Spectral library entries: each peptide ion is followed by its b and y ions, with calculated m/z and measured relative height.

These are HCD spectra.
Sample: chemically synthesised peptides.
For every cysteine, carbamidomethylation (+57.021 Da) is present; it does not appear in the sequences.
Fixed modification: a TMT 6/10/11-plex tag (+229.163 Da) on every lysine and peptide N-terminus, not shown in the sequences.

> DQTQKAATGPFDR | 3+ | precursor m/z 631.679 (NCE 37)
175.119(100) "y1"
290.146(5) "y2"
345.197(38) "b1"
473.256(11) "b2"
530.314(30) "b5^2+"
534.267(7) "y4"
565.832(22) "b6^2+"
574.303(10) "b3"
591.289(15) "y5"
601.351(31) "b7^2+"
651.875(16) "b8^2+"
660.367(7) "y10^2+"
680.385(31) "b9^2+"
692.336(12) "y6"
702.362(8) "b4"
710.891(6) "y11^2+"
763.373(11) "y7"
774.920(19) "y12^2+"
802.446(8) "b11^2+"
834.410(11) "y8"
859.959(38) "b12^2+"

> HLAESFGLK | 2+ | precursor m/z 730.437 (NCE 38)
367.229(100) "b1"
376.276(44) "y1"
480.313(44) "b2"
489.360(21) "y2"
546.381(34) "y3"
551.350(25) "b3"
680.393(41) "b4"
693.450(24) "y4"
780.482(39) "y5"
909.524(24) "y6"
971.515(18) "b7"
980.561(46) "y7"
1093.646(42) "y8"

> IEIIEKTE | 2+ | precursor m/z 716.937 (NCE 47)
343.254(39) "b1"
472.297(100) "b2"
585.381(33) "b3"
606.366(11) "y3"
698.465(11) "b4"
735.409(5) "y4"
827.508(6) "b5"
848.493(4) "y5"
961.577(2) "y6"
1090.619(1) "y7"

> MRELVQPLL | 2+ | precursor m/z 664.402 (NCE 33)
132.102(2) "y1"
245.186(13) "y2"
342.239(56) "y3"
361.211(1) "b1"
380.223(4) "b4^2+"
429.757(11) "b5^2+"
470.297(5) "y4"
493.786(100) "b6^2+"
517.312(2) "b2"
542.313(78) "b7^2+"
598.855(97) "b8^2+"
646.354(3) "b3"
759.438(3) "b4"
858.507(18) "b5"
967.594(1) "y8"
986.565(64) "b6"

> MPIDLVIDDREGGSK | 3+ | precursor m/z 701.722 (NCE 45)
361.211(95) "b1"
376.276(26) "y1"
431.751(37) "y6^2+"
458.263(9) "b2"
463.308(12) "y2"
489.264(48) "y7^2+"
520.329(14) "y3"
546.778(2) "y8^2+"
571.348(11) "b3"
577.351(43) "y4"
652.854(3) "y10^2+"
686.374(100) "b4"
706.393(30) "y5"
709.396(13) "y11^2+"
766.910(3) "y12^2+"
799.459(27) "b5"
862.494(7) "y6"
871.978(6) "y14^2+"
898.527(9) "b6"
977.521(9) "y7"
1092.548(3) "y8"
1126.638(1) "b8"
1205.632(4) "y9"
1241.665(1) "b9"
1304.701(2) "y10"
1417.785(2) "y11"
1532.812(1) "y12"

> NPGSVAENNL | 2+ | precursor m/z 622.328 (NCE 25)
132.102(2) "y1"
246.145(23) "y2"
344.213(41) "b1"
360.188(14) "y3"
489.230(3) "y4"
498.287(7) "b3"
560.267(6) "y5"
585.319(28) "b4"
684.388(100) "b5"
755.425(74) "b6"
884.468(55) "b7"
900.442(6) "y9"
998.510(30) "b8"
1112.553(4) "b9"

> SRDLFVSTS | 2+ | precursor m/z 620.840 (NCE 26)
106.050(2) "y1"
207.098(20) "y2"
294.130(11) "y3"
351.211(4) "b4^2+"
393.198(3) "y4"
424.745(20) "b5^2+"
474.279(48) "b6^2+"
517.795(55) "b7^2+"
568.319(100) "b8^2+"
588.330(40) "b3"
653.350(11) "y6"
701.414(3) "b4"
848.483(13) "b5"
947.551(36) "b6"
1034.583(22) "b7"

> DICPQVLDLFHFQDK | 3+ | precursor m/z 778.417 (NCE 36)
345.197(18) "b1"
376.276(55) "y1"
452.248(52) "y5^2+"
458.281(19) "b2"
491.303(27) "y2"
525.782(14) "y6^2+"
582.324(9) "y7^2+"
618.312(100) "b3"
619.361(65) "y3"
639.838(5) "y8^2+"
715.365(2) "b4"
745.914(2) "y10^2+"
766.430(94) "y4"
784.411(13) "b11^2+"
843.423(57) "b5"
858.470(10) "y12^2+"
903.489(46) "y5"
921.974(3) "b13^2+"
938.485(3) "y13^2+"
942.492(30) "b6"
979.488(3) "b14^2+"
1050.557(21) "y6"
1055.576(10) "b7"
1163.641(5) "y7"
1170.603(56) "b8"
1278.668(12) "y8"
1283.687(23) "b9"
1391.752(7) "y9"
1430.755(22) "b10"
1490.820(2) "y10"
1715.932(2) "y12"

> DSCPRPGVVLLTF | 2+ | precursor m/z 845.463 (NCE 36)
166.086(18) "y1"
267.134(40) "y2"
345.197(47) "b1"
380.218(2) "y3"
432.229(9) "b2"
500.248(4) "b7^2+"
549.782(13) "b8^2+"
592.260(26) "b3"
599.316(47) "b9^2+"
655.858(100) "b10^2+"
712.400(74) "b11^2+"
762.924(32) "b12^2+"
1197.625(4) "b9"
1258.698(3) "y11"
1310.709(7) "b10"
1345.730(14) "y12"
1423.793(4) "b11"

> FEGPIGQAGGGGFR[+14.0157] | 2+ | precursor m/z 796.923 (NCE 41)
189.135(89) "y1"
336.203(6) "y2"
377.239(100) "b1"
393.224(6) "y3"
450.246(10) "y4"
506.281(100) "b2"
507.267(22) "y5"
515.775(3) "y11^2+"
563.303(86) "b3"
564.289(34) "y6"
635.326(24) "y7"
660.355(17) "b4"
763.385(8) "y8"
773.440(35) "b5"
820.406(32) "y9"
830.461(24) "b6"
933.490(5) "y10"
958.520(23) "b7"
1029.557(7) "b8"
1030.543(19) "y11"
1086.578(3) "b9"
1087.564(49) "y12"
1143.600(2) "b10"
1200.621(4) "b11"
1216.607(19) "y13"
1257.642(4) "b12"
1404.711(3) "b13"

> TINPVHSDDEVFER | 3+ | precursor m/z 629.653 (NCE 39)
175.119(14) "y1"
304.162(2) "y2"
331.218(10) "b1"
444.302(20) "b2"
446.266(3) "b6^2+"
451.230(3) "y3"
489.782(1) "b7^2+"
550.298(6) "y4"
558.345(100) "b3"
567.247(8) "y9^2+"
604.809(3) "b9^2+"
655.398(8) "b4"
669.330(3) "b10^2+"
679.341(11) "y5"
754.466(13) "b5"
794.368(8) "y6"
909.395(4) "y7"
996.427(15) "y8"
1133.486(10) "y9"